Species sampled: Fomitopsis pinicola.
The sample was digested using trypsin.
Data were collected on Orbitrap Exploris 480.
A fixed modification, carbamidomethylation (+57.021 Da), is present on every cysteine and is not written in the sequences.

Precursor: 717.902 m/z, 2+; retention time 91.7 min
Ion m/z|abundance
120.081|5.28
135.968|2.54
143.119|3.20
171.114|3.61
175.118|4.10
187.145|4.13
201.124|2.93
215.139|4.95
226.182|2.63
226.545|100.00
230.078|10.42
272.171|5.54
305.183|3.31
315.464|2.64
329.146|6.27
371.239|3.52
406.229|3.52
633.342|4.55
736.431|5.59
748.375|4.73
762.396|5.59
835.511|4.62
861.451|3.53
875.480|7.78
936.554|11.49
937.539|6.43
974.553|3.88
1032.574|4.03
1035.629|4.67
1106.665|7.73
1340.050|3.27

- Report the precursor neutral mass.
  1433.789 Da [(m/z − 1.00728) × 2].

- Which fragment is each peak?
  imm F 120.081 | y1 175.118 | b2 230.078 | b3 329.146 | y6 736.431 | y7 835.511 | y8 936.554 | y9 1035.629 | y10 1106.665

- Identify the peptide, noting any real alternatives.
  {"NDVAVTVVTTIFR": 0.99}
Looks chimeric with: LTVTASSTTSGTAVIENLTTGK (3+), giving b2 215.139 | y3 305.183 | y4 406.229 | y8 875.480 | y9 974.553